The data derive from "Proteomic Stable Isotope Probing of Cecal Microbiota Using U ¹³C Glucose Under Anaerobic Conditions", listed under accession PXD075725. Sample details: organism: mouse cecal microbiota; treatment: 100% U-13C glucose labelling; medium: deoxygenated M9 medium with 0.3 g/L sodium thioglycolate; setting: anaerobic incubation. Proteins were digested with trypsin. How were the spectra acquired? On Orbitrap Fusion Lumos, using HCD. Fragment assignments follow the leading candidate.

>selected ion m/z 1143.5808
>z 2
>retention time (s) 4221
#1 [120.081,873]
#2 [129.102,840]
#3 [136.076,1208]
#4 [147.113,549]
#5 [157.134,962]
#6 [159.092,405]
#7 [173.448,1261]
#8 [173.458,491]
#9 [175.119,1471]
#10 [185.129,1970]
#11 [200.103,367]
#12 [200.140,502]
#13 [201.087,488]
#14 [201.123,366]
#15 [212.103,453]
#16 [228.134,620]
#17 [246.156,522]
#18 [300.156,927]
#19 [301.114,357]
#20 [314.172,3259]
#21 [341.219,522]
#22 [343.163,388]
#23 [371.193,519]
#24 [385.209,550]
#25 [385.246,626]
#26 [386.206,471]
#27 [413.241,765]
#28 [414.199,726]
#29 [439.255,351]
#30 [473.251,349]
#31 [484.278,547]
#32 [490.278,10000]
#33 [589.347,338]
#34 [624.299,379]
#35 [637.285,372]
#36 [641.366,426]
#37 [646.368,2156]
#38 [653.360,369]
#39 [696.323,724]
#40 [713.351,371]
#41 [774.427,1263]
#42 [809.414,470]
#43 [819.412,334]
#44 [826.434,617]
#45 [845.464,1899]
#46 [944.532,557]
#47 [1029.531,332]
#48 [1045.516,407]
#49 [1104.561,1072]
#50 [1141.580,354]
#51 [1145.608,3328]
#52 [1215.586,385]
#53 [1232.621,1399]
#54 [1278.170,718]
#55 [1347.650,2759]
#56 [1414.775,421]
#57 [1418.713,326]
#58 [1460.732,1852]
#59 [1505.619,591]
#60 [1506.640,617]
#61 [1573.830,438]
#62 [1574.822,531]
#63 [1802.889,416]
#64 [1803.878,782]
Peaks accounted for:
y1	175.119
y2	246.156
y4	490.278
y5	589.347
y6	646.368
y7	774.427
y8	845.464
y9	944.532
y10	1104.561
y11	1232.621
y12	1347.650
y13	1460.732
y14	1573.830
y16	1802.889
b2	185.129
b3	314.172
b4	413.241
b5	484.278
b7	713.351
b8	826.434
y4-NH3	473.251
y11-NH3	1215.586
b7-NH3	696.323
a2	157.134
a4	385.246
int. AQ	200.103
int. NI-CO	200.140
int. AE	201.087
int. NI	228.134
int. AEV	300.156
int. AN(deam)N	301.114
int. NII	341.219
int. N(deam)NI	343.163
int. AEVA	371.193
int. AN(deam)NI	414.199
imm. F	120.081
y14 iso1	1574.822
y16 iso1	1803.878
Best hit: LAEVAN(deam)NIIDQC(cam)VAQGVPFAR [0.70]; alternatively LAEVANN(deam)IIDQC(cam)VAQGVPFAR [0.30]
Localization is not certain.
Observed mass: 2285.147 Da